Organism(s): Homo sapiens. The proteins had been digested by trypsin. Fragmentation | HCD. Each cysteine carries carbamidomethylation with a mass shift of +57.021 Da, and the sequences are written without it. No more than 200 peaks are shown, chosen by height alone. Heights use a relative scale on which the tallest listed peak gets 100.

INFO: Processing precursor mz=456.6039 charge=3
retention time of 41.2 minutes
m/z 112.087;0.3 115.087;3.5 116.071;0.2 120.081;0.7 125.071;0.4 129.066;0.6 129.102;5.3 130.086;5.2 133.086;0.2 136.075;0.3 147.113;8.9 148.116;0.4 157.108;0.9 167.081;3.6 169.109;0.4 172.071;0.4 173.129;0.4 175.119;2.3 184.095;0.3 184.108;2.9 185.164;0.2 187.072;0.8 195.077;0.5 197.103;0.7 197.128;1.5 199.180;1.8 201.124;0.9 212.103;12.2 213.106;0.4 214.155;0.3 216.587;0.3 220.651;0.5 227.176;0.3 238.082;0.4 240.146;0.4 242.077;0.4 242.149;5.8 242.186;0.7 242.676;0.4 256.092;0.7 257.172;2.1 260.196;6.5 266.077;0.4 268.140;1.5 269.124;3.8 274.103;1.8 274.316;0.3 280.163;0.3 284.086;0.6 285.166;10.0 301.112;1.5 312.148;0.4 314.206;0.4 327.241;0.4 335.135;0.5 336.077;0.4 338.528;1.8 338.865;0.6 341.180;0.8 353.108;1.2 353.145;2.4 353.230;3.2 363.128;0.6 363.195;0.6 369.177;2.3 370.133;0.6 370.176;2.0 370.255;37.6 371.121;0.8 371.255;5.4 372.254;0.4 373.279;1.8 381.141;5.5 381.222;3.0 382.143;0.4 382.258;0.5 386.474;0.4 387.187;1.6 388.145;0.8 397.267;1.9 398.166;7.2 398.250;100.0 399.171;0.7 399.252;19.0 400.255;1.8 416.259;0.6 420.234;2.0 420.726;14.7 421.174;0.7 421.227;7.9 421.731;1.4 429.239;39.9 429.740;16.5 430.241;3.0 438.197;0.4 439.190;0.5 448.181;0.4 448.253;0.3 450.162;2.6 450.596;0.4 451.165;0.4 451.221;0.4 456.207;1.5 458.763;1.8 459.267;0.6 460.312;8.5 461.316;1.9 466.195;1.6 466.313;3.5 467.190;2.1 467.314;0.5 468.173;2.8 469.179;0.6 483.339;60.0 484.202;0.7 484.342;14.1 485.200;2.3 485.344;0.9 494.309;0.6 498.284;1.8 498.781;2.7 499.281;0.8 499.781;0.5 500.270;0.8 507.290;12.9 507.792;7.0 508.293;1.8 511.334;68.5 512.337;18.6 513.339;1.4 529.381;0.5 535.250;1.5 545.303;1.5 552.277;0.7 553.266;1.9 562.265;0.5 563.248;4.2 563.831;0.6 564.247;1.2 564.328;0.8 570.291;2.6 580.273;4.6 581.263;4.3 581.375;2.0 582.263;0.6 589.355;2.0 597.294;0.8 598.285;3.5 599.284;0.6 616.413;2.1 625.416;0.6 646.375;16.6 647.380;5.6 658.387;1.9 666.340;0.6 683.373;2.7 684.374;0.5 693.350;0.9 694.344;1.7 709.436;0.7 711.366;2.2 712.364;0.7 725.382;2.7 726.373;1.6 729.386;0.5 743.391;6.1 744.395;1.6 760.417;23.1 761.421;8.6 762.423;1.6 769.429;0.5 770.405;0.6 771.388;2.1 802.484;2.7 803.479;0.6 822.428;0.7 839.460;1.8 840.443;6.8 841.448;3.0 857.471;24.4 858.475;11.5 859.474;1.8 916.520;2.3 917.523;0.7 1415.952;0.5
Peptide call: RGALIPNGESLLK
Est. probability: 0.99
PTMs: none
Precursor mass error: -2.5 ppm
Cleavages seen: 10 of 12
Organism: Homo sapiens
Marked peaks:
R-17 immonium 112.087
int. GA 129.066
y1-18 129.102
y1-17 130.086
y1 147.113
y1 isotope 148.116
int. NG 172.071
int. SL-28 173.129
int. PN-28 184.108
int. GE 187.072
b2-17 197.103
int. LI-28 199.180
int. SL 201.124
int. PN 212.103
int. PN isotope 213.106
int. LI 227.176
int. GAL 242.149
y2-18 242.186
int. GES-18 256.092
a3 257.172
y2 260.196
b3-17 268.140
int. PNG 269.124
int. GES 274.103
b3 285.166
int. NGE 301.112
int. SLL 314.206
a4 370.255
a4 isotope 371.255
y3 373.279
b4-17 381.222
int. GESL 387.187
int. NGES 388.145
int. PNGE 398.166
b4 398.250
int. PNGE isotope 399.171
b4 isotope 399.252
b4 2nd isotope 400.255
y8-18^2+ 420.234
y8-17^2+ 420.726
y8-17^2+ isotope 421.227
y8-17^2+ 2nd isotope 421.731
y8^2+ 429.239
y8^2+ isotope 429.740
y8^2+ 2nd isotope 430.241
p-18^3+ 450.596
y4 460.312
y4 isotope 461.316
a5 483.339
a5 isotope 484.342
int. PNGES 485.200
a5 2nd isotope 485.344
b5-17 494.309
b5 511.334
b5 isotope 512.337
b5 2nd isotope 513.339
y5 589.355
int. PNGESL 598.285
int. PNGESL isotope 599.284
y6 646.375
y6 isotope 647.380
y7-17 743.391
y7-17 isotope 744.395
y7 760.417
y7 isotope 761.421
y7 2nd isotope 762.423
y8-18 839.460
y8-17 840.443
y8-17 isotope 841.448
y8 857.471
y8 isotope 858.475
y8 2nd isotope 859.474